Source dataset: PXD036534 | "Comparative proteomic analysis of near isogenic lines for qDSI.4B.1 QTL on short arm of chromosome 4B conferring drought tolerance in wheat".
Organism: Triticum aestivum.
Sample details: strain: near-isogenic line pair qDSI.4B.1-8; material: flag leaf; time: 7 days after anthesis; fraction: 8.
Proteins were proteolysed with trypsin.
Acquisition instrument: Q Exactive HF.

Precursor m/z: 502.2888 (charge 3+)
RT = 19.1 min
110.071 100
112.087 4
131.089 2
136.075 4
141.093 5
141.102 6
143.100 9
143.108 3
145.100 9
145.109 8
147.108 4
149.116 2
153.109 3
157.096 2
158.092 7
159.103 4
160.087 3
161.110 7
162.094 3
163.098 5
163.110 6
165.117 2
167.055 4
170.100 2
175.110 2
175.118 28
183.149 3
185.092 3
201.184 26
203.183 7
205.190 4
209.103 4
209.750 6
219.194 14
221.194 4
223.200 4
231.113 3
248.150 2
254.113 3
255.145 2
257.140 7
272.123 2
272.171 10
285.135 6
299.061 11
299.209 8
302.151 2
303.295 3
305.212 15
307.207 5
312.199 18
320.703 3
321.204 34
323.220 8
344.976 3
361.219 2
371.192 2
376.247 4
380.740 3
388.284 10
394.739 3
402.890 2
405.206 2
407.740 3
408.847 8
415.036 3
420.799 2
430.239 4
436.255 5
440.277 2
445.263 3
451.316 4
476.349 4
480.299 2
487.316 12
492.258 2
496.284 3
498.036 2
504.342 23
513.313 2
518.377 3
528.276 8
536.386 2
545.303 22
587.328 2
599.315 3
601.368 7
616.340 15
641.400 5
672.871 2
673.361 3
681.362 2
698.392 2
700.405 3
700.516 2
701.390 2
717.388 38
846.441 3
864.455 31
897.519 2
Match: [iTRAQ8plex]-KAHFTAPSSVR
P(correct): 0.45
Also possible: K[iTRAQ8plex]AHFTAPSSVR, probability 0.45
Observed mass: 1503.845 Da
Annotation (top candidate): 110.07 [Imm-H] | 717.39 [y7] | 321.20 [b3++] | 864.46 [y8] | 175.12 [y1] | 504.34 [b2] | 545.30 [y5] | 312.20 [b3-H2O++] | 616.34 [y6] | 305.21 [tag ion] | 487.32 [b2-NH3] | 528.28 [y5-NH3] | 257.14 [int HF-CO] | 158.09 [y1-NH3] | 285.14 [int HF] | 641.40 [b3] | 436.26 [b5-H2O++] | 430.24 [y4-H2O] | 112.09 [Imm-R-NH3] | 476.35 [a2] | 209.10 [int AH] | 846.44 [y8-H2O] | 254.11 [int PSS-H2O] | 445.26 [b5++] | 394.74 [b4++] | 599.32 [y6-NH3] | 496.28 [prec-H2O+++] | 185.09 [int PS] | 157.10 [int PS-CO] | 492.26 [y9-H2O++] | 272.12 [int PSS] | 371.19 [int PSSV] | 361.22 [y3]